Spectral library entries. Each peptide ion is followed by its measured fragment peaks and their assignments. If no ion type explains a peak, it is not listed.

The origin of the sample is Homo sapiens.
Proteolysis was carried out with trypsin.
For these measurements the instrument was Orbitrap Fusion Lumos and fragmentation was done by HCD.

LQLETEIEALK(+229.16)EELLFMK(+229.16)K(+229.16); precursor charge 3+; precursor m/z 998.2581
m/z 214.1543 ab 8.1 ion a2
m/z 225.1233 ab 31.2 ion b2-NH3
m/z 230.1703 ab 46.9 ion tag ion
m/z 231.0977 ab 6.6 ion internal-ET
m/z 242.1499 ab 100.0 ion b2
m/z 243.1336 ab 7.3 ion internal-LE
m/z 344.1827 ab 7.7 ion internal-LET
m/z 355.2346 ab 17.0 ion b3
m/z 371.1929 ab 8.1 ion internal-QLE
m/z 376.2764 ab 22.2 ion y1
m/z 484.2772 ab 5.1 ion b4
m/z 506.3268 ab 8.7 ion y4^2
m/z 562.8654 ab 7.3 ion y5^2
m/z 619.4115 ab 9.0 ion y6^2
m/z 714.3683 ab 6.8 ion b6
m/z 733.5344 ab 16.9 ion y2
m/z 864.5751 ab 19.6 ion y3
m/z 917.8775 ab 11.2 ion y17^3
m/z 918.2117 ab 28.8 ion y17^3 iso1
m/z 927.0816 ab 18.6 ion y9^2
m/z 983.6179 ab 11.5 ion y10^2
m/z 984.1267 ab 16.3 ion y10^2 iso1
m/z 992.5891 ab 9.9 ion p-NH3^3
m/z 1011.6424 ab 27.5 ion y4
m/z 1019.1431 ab 29.5 ion y11^2
m/z 1019.6446 ab 40.7 ion y11^2 iso1
m/z 1074.6576 ab 5.4 ion y12-H2O^2
m/z 1083.6642 ab 29.7 ion y12^2
m/z 1084.1637 ab 49.3 ion y12^2 iso1
m/z 1124.7283 ab 16.6 ion y5
m/z 1140.2048 ab 28.3 ion y13^2
m/z 1204.7229 ab 17.2 ion y14^2
m/z 1205.2267 ab 35.0 ion y14^2 iso1
m/z 1237.8101 ab 10.1 ion y6
m/z 1255.2521 ab 23.4 ion y15^2
m/z 1255.7523 ab 50.0 ion y15^2 iso1
m/z 1311.2603 ab 9.5 ion y16-NH3^2
m/z 1319.7720 ab 13.6 ion y16^2
m/z 1320.2706 ab 41.5 ion y16^2 iso1
m/z 1366.8610 ab 6.9 ion y7
m/z 1376.3215 ab 17.7 ion y17^2
Estimated confidence: secure, 99%